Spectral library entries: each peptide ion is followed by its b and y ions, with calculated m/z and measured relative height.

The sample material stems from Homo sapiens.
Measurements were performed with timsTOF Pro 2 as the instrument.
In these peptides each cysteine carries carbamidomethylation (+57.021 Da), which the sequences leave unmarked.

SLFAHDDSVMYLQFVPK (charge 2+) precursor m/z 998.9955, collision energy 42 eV
244.166 58 y2
556.288 100 b5
731.445 23 y6
972.442 9 b9
1103.483 28 b10
1211.649 19 y10

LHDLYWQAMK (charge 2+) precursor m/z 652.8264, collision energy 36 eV
251.150 72 b2
278.153 56 y2
349.190 99 y3
366.177 58 b3
477.249 50 y4
479.261 51 b4
642.325 63 b5
663.328 68 y5
826.392 33 y6
828.404 100 b6
939.476 49 y7
956.462 33 b7
1027.500 40 b8
1054.503 22 y8
1158.540 47 b9
1191.562 25 y9

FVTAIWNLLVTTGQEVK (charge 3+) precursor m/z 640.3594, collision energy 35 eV
246.181 81 y2
247.144 70 b2
348.192 33 b3
375.224 57 y3
419.229 20 b4
431.237 37 y8^2
503.282 43 y4
532.313 40 b5
560.304 29 y5
601.343 32 y11^2
661.352 26 y6
718.392 14 b6
762.399 100 y7
786.443 57 y14^2
832.435 25 b7
861.468 17 y8
945.519 14 b8
974.552 14 y9
1058.603 32 b9
1087.636 44 y10

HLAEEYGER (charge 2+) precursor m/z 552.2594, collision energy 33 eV
524.246 97 y4
653.289 56 y5
782.332 75 y6
800.357 79 b7
853.369 100 y7
966.453 68 y8

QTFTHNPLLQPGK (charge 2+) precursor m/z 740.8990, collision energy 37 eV
204.134 75 y2
230.114 25 b2
301.187 100 y3
429.246 57 y4
478.230 88 b4
542.330 73 y5
615.289 68 b5
729.331 81 b6
752.466 66 y7
866.509 19 y8
939.468 55 b8
1003.568 21 y9
1052.552 22 b9
1180.611 18 b10